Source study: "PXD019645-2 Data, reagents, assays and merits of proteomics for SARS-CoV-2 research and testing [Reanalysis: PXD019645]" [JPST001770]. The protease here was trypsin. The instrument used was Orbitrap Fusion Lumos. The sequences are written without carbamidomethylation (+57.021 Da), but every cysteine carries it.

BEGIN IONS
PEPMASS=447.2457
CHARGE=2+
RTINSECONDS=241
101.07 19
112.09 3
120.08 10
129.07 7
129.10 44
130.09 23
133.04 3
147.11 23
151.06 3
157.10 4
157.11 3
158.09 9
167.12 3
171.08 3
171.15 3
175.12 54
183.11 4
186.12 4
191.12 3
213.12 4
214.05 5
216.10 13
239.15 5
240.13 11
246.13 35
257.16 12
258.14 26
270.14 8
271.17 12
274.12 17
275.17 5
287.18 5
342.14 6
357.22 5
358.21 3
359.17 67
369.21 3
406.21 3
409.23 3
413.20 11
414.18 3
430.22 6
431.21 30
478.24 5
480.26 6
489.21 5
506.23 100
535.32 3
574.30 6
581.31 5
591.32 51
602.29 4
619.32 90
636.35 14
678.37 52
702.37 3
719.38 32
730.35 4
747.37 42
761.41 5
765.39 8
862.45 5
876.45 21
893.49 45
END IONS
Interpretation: RSDFLQK
Certainty: probable, 95%
Modifications: none | Elemental formula: C39H64N12O12 | Precursor mass error: +0.2 ppm | Share of listed intensity explained: 60% | Precursor neutral mass: 892.477 Da
Peak labels: imm. Q 101.07 | imm. R-17 112.09 | imm. F 120.08 | y1-18 129.10 | y1-17 130.09 | y1 147.11 | y2-18 257.16 | y2-17 258.14 | y2 275.17 | b3-17 342.14 | b3 359.17 | a4 478.24 | b4-17 489.21 | b4 506.23 | y4 535.32 | a5 591.32 | b5-17 602.29 | b5 619.32 | y6-18 719.38 | b6-17 730.35 | b6 747.37 | precursor 893.49